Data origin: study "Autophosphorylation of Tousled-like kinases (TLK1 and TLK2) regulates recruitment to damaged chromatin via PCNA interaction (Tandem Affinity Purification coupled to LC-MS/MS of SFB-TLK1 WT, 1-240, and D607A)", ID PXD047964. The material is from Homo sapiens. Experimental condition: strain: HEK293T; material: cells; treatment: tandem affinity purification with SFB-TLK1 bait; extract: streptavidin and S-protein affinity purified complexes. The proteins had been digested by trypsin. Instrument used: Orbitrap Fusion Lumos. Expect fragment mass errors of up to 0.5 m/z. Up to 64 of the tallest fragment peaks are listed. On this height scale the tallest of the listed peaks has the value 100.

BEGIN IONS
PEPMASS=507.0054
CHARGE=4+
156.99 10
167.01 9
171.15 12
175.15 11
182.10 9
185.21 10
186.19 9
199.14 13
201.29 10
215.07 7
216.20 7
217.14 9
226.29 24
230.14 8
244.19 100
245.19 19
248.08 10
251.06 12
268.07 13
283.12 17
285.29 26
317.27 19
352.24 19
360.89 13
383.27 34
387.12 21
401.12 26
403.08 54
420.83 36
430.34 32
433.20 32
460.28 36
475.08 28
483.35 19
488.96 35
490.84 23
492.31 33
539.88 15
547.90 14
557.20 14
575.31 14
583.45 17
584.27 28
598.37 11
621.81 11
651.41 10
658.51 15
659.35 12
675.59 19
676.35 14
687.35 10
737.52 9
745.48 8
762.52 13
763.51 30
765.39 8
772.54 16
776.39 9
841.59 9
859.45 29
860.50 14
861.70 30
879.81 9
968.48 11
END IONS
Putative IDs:
#1 RKPPTANNSQAPSTN[Deamidated]SEPK	98%
Modifications: deamidation on N15
Theoretical neutral mass: 2023.9923 Da
Bond coverage: 10 of 18
Species: Homo sapiens
Measured neutral mass: 2023.992 Da
Matched peaks: y2 244.19, y4 460.28, y5 575.31, y7 763.51, b2 285.29, b6 651.41, b7 765.39, b7 2+ 383.27, b10 2+ 547.90, b11 2+ 583.45, b13 2+ 675.59, y7-H2O 745.48